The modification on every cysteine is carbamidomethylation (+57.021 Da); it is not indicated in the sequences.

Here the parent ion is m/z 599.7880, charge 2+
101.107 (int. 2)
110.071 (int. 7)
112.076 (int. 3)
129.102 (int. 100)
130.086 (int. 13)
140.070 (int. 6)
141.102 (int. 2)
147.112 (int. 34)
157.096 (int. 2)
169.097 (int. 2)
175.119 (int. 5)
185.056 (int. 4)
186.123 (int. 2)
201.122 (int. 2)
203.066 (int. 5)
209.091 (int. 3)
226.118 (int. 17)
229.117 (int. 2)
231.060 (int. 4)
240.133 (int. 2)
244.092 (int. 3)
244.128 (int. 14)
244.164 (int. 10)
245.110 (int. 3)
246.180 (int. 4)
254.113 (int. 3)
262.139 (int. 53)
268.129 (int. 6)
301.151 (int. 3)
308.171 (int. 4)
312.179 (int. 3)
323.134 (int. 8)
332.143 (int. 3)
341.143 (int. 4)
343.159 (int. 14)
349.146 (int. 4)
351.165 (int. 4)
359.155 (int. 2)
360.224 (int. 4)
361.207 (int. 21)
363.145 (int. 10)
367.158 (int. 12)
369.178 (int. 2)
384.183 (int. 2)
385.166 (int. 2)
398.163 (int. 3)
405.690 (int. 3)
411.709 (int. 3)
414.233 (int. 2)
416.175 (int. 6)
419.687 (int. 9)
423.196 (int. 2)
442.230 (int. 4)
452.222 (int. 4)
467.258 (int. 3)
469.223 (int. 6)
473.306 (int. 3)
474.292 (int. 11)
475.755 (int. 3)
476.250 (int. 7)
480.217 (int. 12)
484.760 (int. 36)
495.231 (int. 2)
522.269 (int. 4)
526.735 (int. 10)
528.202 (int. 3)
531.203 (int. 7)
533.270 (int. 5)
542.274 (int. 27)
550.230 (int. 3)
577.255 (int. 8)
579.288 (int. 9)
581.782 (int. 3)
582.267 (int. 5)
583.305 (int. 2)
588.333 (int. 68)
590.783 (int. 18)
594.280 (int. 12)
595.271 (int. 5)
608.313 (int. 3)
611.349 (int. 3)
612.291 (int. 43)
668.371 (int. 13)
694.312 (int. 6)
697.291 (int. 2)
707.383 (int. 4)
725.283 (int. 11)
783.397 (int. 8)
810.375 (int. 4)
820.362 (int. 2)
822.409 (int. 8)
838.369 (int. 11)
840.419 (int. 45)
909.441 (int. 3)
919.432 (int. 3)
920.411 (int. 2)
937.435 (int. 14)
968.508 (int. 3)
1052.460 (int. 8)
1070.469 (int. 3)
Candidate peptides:
1) DDKGDGHLVDK | very strong
Mods: none
Elemental formula: C49H79N15O20
Monoisotopic mass: 1197.5626 Da
Share of listed intensity explained: 62%
Cleavages seen: 10 of 10
Protein: 6-phosphogluconate dehydrogenase, decarboxylating 2 (PGD2, Q9FWA3)
Location: 248-258
Organism: Arabidopsis thaliana
Observed mass: 1197.561 Da
Ion assignments: imm K = 101.107, imm H = 110.071, y1-H2O+ = 129.102, y1-NH3+ = 130.086, y1+ = 147.112, internal KG = 186.123, a2+ = 203.066, b2+ = 231.060, y2-H2O+ = 244.128, y2-NH3+ = 245.110, y2+ = 262.139, internal DKG = 301.151, internal GHL = 308.171, b3-H2O+ = 341.143, b3+ = 359.155, y3+ = 361.207, b7++ = 363.145, b4-H2O+ = 398.163, y8-H2O++ = 411.709, b4+ = 416.175, b8++ = 419.687, internal DGHL = 423.196, b9++ = 469.223, y4+ = 474.292, y9-H2O++ = 475.755, y9-NH3++ = 476.250, y9++ = 484.760, b10++ = 526.735, b5+ = 531.203, y10-H2O++ = 533.270, y10++ = 542.274, parent-H2O++ = 590.783, y5+ = 611.349, y6+ = 668.371, a7+ = 697.291, b7+ = 725.283, y7+ = 783.397, a8+ = 810.375, b8-H2O+ = 820.362, y8-H2O+ = 822.409, b8+ = 838.369, y8+ = 840.419, a9+ = 909.441, b9-H2O+ = 919.432, b9-NH3+ = 920.411, b9+ = 937.435, y9+ = 968.508, b10+ = 1052.460

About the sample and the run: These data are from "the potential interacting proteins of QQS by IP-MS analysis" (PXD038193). The sample was taken from Arabidopsis thaliana. Anthers at flower stages 12-15 were collected; proteins were immunoprecipitated via the FLAG or GFP tag and analysed by LC-MS/MS on an LTQ instrument. Conditions of this sample: material: anthers; time: flower stage 12-15; genotype: QQS overexpression (35S:QQS-Flag); extract: anti-FLAG immunoprecipitation. Proteins were proteolysed with trypsin. Precursors were fragmented using HCD; instrument: LTQ.